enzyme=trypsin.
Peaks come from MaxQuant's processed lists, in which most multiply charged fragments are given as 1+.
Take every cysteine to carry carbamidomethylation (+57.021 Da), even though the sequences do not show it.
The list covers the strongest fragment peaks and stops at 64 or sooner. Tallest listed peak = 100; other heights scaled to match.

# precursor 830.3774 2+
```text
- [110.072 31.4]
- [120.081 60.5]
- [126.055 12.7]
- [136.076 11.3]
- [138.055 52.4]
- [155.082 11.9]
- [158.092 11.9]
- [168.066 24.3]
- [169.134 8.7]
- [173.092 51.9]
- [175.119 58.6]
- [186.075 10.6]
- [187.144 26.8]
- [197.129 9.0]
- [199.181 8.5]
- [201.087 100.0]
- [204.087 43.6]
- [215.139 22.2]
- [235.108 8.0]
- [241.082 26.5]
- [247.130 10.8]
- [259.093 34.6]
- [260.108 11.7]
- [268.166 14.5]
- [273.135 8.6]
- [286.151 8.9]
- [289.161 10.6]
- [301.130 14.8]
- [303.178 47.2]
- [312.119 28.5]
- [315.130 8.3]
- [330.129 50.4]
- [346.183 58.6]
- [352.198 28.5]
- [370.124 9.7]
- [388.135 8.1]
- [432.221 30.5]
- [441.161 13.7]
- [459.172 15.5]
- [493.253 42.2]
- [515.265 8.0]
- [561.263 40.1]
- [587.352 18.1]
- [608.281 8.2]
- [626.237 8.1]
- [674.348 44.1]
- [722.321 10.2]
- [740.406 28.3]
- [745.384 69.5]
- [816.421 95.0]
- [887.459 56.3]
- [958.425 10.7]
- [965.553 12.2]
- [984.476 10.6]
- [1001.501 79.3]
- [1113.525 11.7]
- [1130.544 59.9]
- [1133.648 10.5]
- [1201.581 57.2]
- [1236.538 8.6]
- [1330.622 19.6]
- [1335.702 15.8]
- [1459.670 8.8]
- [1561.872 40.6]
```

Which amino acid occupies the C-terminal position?
It is arginine (R).

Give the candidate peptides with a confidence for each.
AEEEAENAAALEEQR (very strong, 99%)

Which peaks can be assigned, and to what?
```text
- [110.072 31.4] ?
- [120.081 60.5] ?
- [126.055 12.7] ?
- [136.076 11.3] ?
- [138.055 52.4] ?
- [155.082 11.9] ?
- [158.092 11.9] y1-NH3
- [168.066 24.3] ?
- [169.134 8.7] ?
- [173.092 51.9] a2
- [175.119 58.6] y1
- [186.075 10.6] ?
- [187.144 26.8] ?
- [197.129 9.0] ?
- [199.181 8.5] ?
- [201.087 100.0] b2
- [204.087 43.6] ?
- [215.139 22.2] ?
- [235.108 8.0] ?
- [241.082 26.5] internal EE-H2O
- [247.130 10.8] ?
- [259.093 34.6] internal EE
- [260.108 11.7] ?
- [268.166 14.5] ?
- [273.135 8.6] ?
- [286.151 8.9] y2-NH3
- [289.161 10.6] ?
- [301.130 14.8] ?
- [303.178 47.2] y2
- [312.119 28.5] b3-H2O
- [315.130 8.3] internal AEN
- [330.129 50.4] b3
- [346.183 58.6] ?
- [352.198 28.5] ?
- [370.124 9.7] internal EEE-H2O
- [388.135 8.1] internal EEE
- [432.221 30.5] y3
- [441.161 13.7] b4-H2O
- [459.172 15.5] b4
- [493.253 42.2] ?
- [515.265 8.0] ?
- [561.263 40.1] y4
- [587.352 18.1] ?
- [608.281 8.2] ?
- [626.237 8.1] ?
- [674.348 44.1] y5
- [722.321 10.2] ?
- [740.406 28.3] ?
- [745.384 69.5] y6
- [816.421 95.0] y7
- [887.459 56.3] y8
- [958.425 10.7] ?
- [965.553 12.2] ?
- [984.476 10.6] y9-NH3
- [1001.501 79.3] y9
- [1113.525 11.7] y10-NH3
- [1130.544 59.9] y10
- [1133.648 10.5] ?
- [1201.581 57.2] y11
- [1236.538 8.6] ?
- [1330.622 19.6] y12
- [1335.702 15.8] ?
- [1459.670 8.8] y13
- [1561.872 40.6] ?
```

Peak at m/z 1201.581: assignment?
The signal at m/z 1201.581 is annotated y11: the last 11 residues (AENAAALEEQR), charge 1+.

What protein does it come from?
LOW QUALITY PROTEIN: myosin heavy chain, non-muscle (LOC118264677, A0A9R0E7Q1, Spodoptera frugiperda), residues 1380 to 1394 (shared; other genes: 1).